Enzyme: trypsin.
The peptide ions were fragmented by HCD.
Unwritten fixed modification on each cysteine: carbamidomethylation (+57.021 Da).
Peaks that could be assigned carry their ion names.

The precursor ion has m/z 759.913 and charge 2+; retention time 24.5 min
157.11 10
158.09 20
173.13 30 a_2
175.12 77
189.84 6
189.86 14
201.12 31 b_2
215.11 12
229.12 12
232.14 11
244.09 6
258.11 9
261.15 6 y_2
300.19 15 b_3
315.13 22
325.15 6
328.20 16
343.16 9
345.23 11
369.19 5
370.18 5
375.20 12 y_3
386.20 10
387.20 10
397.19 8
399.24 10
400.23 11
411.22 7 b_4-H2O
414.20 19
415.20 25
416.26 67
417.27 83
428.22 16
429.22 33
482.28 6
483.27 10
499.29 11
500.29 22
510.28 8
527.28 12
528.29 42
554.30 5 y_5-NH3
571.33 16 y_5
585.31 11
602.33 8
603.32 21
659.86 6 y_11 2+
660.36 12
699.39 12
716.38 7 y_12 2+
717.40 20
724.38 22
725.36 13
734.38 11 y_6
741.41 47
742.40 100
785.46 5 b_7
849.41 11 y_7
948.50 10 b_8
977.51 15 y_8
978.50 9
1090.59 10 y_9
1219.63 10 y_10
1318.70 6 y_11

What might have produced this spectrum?
SLVEIKDYPVNNK
ID confidence: very high
Close rivals: none

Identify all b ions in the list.
b2, b3, b7 and b8.

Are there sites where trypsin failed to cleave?
Count: 1. Location: after K6.